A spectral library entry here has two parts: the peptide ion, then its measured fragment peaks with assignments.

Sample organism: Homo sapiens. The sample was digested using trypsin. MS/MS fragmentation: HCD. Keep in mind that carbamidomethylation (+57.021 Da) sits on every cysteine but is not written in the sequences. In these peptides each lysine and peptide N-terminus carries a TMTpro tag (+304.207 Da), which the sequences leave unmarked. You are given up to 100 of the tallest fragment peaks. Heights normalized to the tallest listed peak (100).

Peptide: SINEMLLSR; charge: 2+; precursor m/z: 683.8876
112.09	4	imm. R-NH3
115.09	1	?
116.07	3	?
157.11	1	y1-H2O
158.09	8	y1-NH3
175.12	33	y1
199.18	1	?
201.12	2	?
202.12	2	?
226.08	1	?
227.76	1	?
230.17	8	?
233.18	2	?
244.09	6	?
245.12	10	y2-NH3
262.15	9	y2
305.22	3	tag ion
340.20	2	?
357.18	4	int. INE
358.21	5	y3-NH3
364.25	2	a1
366.20	3	?
374.17	2	int. EML
374.71	6	?
375.13	6	int. NEM
375.24	5	y3
392.25	10	b1
440.23	1	?
471.19	2	?
471.29	2	y4-NH3
477.34	2	a2
488.22	6	int. INEM
488.32	5	y4
505.33	7	b2
557.24	1	?
576.27	2	?
601.30	2	?
601.35	1	y5-H2O
614.27	1	?
616.28	1	?
619.36	29	?
620.29	1	?
621.29	1	?
622.29	2	?
642.32	1	?
643.31	1	?
661.35	1	?
674.88	7	parent-H2O^2
679.36	4	?
720.42	4	a4
722.33	1	?
724.34	2	?
730.39	1	?
748.41	44	b4
808.42	1	?
820.41	2	?
845.42	5	y7-NH3
851.46	4	a5
862.44	10	y7
879.46	34	b5
949.50	1	?
964.54	3	a6
975.53	9	y8
992.54	14	b6
1062.56	7	?
1105.63	3	b7
1116.57	1	?
1119.58	4	?
1133.59	1	?
1134.59	4	?
1137.60	11	?
1149.61	1	?
1151.61	1	?
1164.62	1	?
1171.59	1	?
1174.60	1	?
1175.61	3	?
1181.63	1	?
1182.63	2	?
1186.62	2	?
1187.61	5	?
1188.61	11	?
1191.62	10	?
1192.62	15	?
1194.63	17	?
1204.63	21	?
1205.63	51	?
1205.81	1	?
1206.63	61	?
1209.64	73	?
1210.64	86	?
1210.83	2	?
1211.65	100	?
1212.46	1	?
1232.63	1	?
1233.62	3	?
1235.63	3	?
1236.63	4	?
1237.63	7	?
1238.64	8	?
How sure: confident, 99%

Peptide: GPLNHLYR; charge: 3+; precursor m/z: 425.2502
110.07	2	?
110.07	86	imm. H
112.09	4	imm. R-NH3
115.05	2	?
115.09	3	?
116.07	4	?
118.06	2	?
120.07	3	?
136.08	8	imm. Y
138.07	1	?
155.08	3	?
158.09	6	y1-NH3
175.12	33	y1
179.09	1	?
183.15	6	int. PL-CO
190.06	3	?
206.09	3	?
207.09	3	?
211.14	1	int. PL
217.07	1	?
218.06	7	?
223.16	7	int. HL-CO
224.11	2	int. NH-CO
230.15	2	?
230.17	2	?
235.08	7	?
249.16	5	int. LY-CO
251.15	8	int. HL
252.11	9	int. NH
277.15	2	int. LY
294.67	16	y4^2
299.66	2	?
303.15	2	?
305.21	4	tag ion
311.66	3	?
320.17	2	y2-H2O
321.16	8	y2-NH3
325.19	2	int. PLN
325.66	5	?
331.14	1	?
334.17	1	?
334.24	3	a1
334.66	13	?
338.18	31	y2
343.17	3	y5-NH3^2
347.18	1	?
348.17	5	?
351.69	2	y5^2
361.23	4	?
362.24	100	b1
365.19	6	int. LNH
389.73	6	?
396.20	2	?
403.73	3	b5-NH3^2
412.24	2	b5^2
414.21	1	int. HLY
416.23	2	?
419.57	5	parent-NH3^3
434.24	3	y3-NH3
448.24	5	y7-NH3^2
451.27	42	y3
456.76	4	y7^2
459.29	3	b2
461.25	4	?
476.75	3	?
485.27	2	?
530.31	1	?
544.38	17	a3
571.30	4	y4-NH3
572.37	21	b3
575.33	1	int. PLNHL
588.32	28	y4
589.40	4	?
641.40	3	?
658.42	5	a4
667.33	1	?
668.31	3	?
685.34	11	y5-NH3
686.41	27	b4
688.39	1	?
689.38	2	?
702.37	28	y5
713.33	2	?
738.39	1	int. PLNHLY
798.42	6	y6-NH3
806.45	2	b5-NH3
815.45	10	y6
826.42	2	?
895.48	8	y7-NH3
912.50	10	y7
952.50	6	?
969.52	7	?
How sure: confident, 99%

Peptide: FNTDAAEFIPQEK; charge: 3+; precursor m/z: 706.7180
110.07	55	?
115.09	13	?
120.08	90	imm. F
136.08	18	?
155.16	16	?
157.16	7	?
157.17	15	?
158.09	8	?
159.09	8	?
163.19	8	?
175.12	71	?
183.15	14	?
201.09	8	?
211.14	7	?
226.12	12	?
227.75	7	?
230.17	37	?
232.18	10	?
233.18	17	?
305.22	39	tag ion
323.23	13	?
325.19	5	?
376.25	10	?
376.29	13	?
383.20	10	?
388.29	14	?
391.70	9	?
392.25	10	?
403.24	9	y4^2
403.74	14	?
404.28	27	?
406.26	7	?
418.30	13	?
427.72	14	?
451.32	91	y1
452.29	11	b1
491.31	6	?
507.29	11	?
508.29	13	?
516.31	8	?
533.33	9	?
538.35	26	?
548.37	33	?
564.41	6	?
566.33	6	b2
567.33	6	?
576.40	7	?
580.37	29	y2
606.36	9	?
607.36	21	?
620.36	6	?
646.41	6	?
650.35	21	b3-NH3
651.44	8	?
669.39	6	?
682.42	15	?
690.42	11	y3-H2O
691.40	12	y3-NH3
708.43	100	y3
709.42	8	?
748.49	6	?
758.51	12	?
763.44	14	?
764.52	5	?
765.52	9	?
782.40	13	b4
783.41	14	?
790.43	8	?
805.48	22	y4
806.48	30	?
836.43	9	?
853.44	8	b5
854.44	17	?
876.52	8	?
877.52	10	?
898.49	14	?
903.51	5	?
924.48	8	b6
925.48	14	?
964.56	8	?
975.00	6	?
981.08	6	?
983.12	7	?
983.61	9	?
1010.59	6	?
1011.59	16	?
1012.57	10	?
1053.52	12	b7
1054.52	28	?
1096.51	5	?
1110.65	7	?
1201.59	8	?
1237.64	6	?
1252.67	14	?
1253.68	43	?
1254.65	53	?
1255.68	20	?
1257.69	25	?
1258.67	37	?
1259.70	35	?
How sure: confident, 99%

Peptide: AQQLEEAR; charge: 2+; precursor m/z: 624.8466
112.09	4	imm. R-NH3
113.07	1	?
114.07	3	?
115.09	4	?
116.07	4	?
120.73	1	?
120.84	4	?
120.95	4	?
121.06	2	?
121.17	2	?
121.29	2	?
121.40	3	?
121.51	3	?
121.62	2	?
146.09	2	?
158.09	11	y1-NH3
175.12	37	y1
186.12	1	?
201.09	1	?
227.75	1	?
229.13	9	y2-NH3
230.17	6	?
233.18	3	?
239.11	1	?
240.10	3	?
242.15	1	?
243.13	4	?
246.16	55	y2
252.66	4	?
257.12	6	?
259.09	3	?
261.17	3	?
305.22	5	tag ion
316.69	6	?
325.19	1	?
328.16	2	?
340.16	3	?
348.26	5	a1
353.18	4	int. QLE-H2O
354.16	1	?
357.19	2	y3-H2O
358.17	2	y3-NH3
370.21	2	int. QQL
371.19	2	int. QLE
373.23	3	?
375.20	18	y3
376.25	15	b1
469.20	1	?
476.32	2	a2
481.24	2	?
482.22	2	?
487.21	2	y4-NH3
499.25	1	int. QQLE
500.23	2	int. QLEE
504.24	4	y4
504.31	14	b2
521.34	2	?
600.30	1	y5-NH3
604.38	4	a3
616.33	3	parent-NH3^2
617.32	6	y5
632.37	28	b3
717.46	2	a4
719.37	1	?
728.35	2	y6-NH3
728.43	1	b4-NH3
745.38	6	y6
745.45	12	b4
814.40	1	?
843.40	2	?
846.50	2	a5
855.43	2	y7-H2O
856.41	4	y7-NH3
873.44	8	y7
874.50	12	b5
914.44	2	?
944.48	6	?
975.54	3	a6
998.49	2	?
999.49	2	?
1001.50	3	?
1003.54	10	b6
1015.52	2	?
1016.51	4	?
1019.52	8	?
1027.51	2	?
1069.53	5	?
1070.52	13	?
1074.53	10	?
1076.54	11	?
1086.55	30	?
1087.55	82	?
1088.55	100	?
1091.56	56	?
1092.56	65	?
1093.57	72	?
1114.54	2	?
1115.54	4	?
1116.54	5	?
1121.56	5	?
How sure: confident, 99%